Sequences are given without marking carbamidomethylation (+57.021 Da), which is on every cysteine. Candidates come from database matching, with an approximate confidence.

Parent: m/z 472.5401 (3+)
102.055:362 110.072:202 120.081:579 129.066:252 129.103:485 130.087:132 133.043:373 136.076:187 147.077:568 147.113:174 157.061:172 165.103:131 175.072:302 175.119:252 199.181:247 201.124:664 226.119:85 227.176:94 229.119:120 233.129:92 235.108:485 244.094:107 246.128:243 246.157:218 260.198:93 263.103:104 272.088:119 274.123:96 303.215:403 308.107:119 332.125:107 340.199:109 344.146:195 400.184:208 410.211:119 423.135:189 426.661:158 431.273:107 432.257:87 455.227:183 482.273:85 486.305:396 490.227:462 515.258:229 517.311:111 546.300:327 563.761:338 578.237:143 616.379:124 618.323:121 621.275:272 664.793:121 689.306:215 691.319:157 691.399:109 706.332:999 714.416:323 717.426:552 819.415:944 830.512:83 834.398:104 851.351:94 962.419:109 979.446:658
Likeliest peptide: SSDFCLCNERK (high)
Mods: only the fixed ones; Molecular formula: C56H90N18O21S2; Monoisotopic mass: 1414.5969 Da; Intensity explained: 60%; Bond coverage: 10 of 10; Order taken from the database: none
Peak assignments:
ion	m/z
y1	147.113
y2	303.215
y3	432.257
y4	546.300
y5	706.332
y6	819.415
y6 2+	410.211
y7	979.446
y7 2+	490.227
y8 2+	563.761
y9 2+	621.275
y10 2+	664.793
b2	175.072
y1-H2O	129.103
y1-NH3	130.087
y5-NH3	689.306
y7-NH3	962.419
b2-H2O	157.061
b3-H2O	272.088
a2	147.077
int. DF-CO	235.108
int. NE	244.094
int. CL-CO	246.128
int. DF	263.103
int. CL	274.123
int. FC	308.107
int. DFC	423.135
imm. E	102.055
imm. F	120.081
imm. C(cam)	133.043

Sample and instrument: Sample: Borreliella burgdorferi.